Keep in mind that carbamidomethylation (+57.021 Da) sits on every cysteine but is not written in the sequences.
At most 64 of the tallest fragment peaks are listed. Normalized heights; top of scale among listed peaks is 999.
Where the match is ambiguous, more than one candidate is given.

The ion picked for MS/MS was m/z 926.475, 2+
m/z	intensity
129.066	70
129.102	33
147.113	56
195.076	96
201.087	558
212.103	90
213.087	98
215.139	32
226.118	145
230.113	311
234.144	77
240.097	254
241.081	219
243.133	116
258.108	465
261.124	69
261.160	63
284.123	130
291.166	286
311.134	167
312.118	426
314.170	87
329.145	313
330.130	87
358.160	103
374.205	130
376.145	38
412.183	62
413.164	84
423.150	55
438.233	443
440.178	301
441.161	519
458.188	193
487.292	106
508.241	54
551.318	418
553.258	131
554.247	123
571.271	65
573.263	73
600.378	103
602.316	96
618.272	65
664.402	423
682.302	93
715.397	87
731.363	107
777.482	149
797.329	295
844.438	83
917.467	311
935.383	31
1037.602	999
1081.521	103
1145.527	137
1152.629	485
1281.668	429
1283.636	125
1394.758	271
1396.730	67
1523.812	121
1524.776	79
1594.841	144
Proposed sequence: QEAELEDPYILLFGSK
Estimated confidence: almost certain, 99%
Molecular formula: C85H130N18O28
Intensity explained: 83%
Bond coverage: 13 of 15
Protein: Chaperonin GroEL (groEL, A0A9R0UDX7)
Location: 209-224
Order not fixed by the main ion series: Q1-E2, P8-Y9
Assigned peaks:
- 129.10: y1-H2O
- 147.11: y1
- 201.09: internal EA
- 213.09: internal DP
- 215.14: internal EL-CO
- 230.11: a2
- 234.14: y2
- 240.10: b2-H2O
- 241.08: b2-NH3
- 243.13: internal EL
- 258.11: b2
- 261.12: internal PY
- 261.16: internal LF
- 291.17: y3
- 311.13: b3-H2O
- 312.12: b3-NH3
- 314.17: internal AEL
- 329.15: b3
- 330.13: internal EAE
- 358.16: internal LED
- 374.21: internal PYI
- 438.23: y4
- 440.18: b4-H2O
- 441.16: b4-NH3
- 458.19: b4
- 487.29: internal PYIL
- 551.32: y5
- 553.26: b5-H2O
- 554.25: b5-NH3
- 571.27: b5
- 600.38: internal PYILL
- 664.40: y6
- 682.30: b6-H2O
- 777.48: y7
- 797.33: b7-H2O
- 917.47: parent-H2O²⁺
- 1037.60: y9
- 1152.63: y10
- 1281.67: y11
- 1394.76: y12
- 1594.84: y14

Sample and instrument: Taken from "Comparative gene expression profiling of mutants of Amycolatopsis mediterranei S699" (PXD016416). Sample organism: Amycolatopsis mediterranei S699. Recorded for this sample: material: cells. Peptides were produced with trypsin as the protease. Note that the instrument was Q Exactive.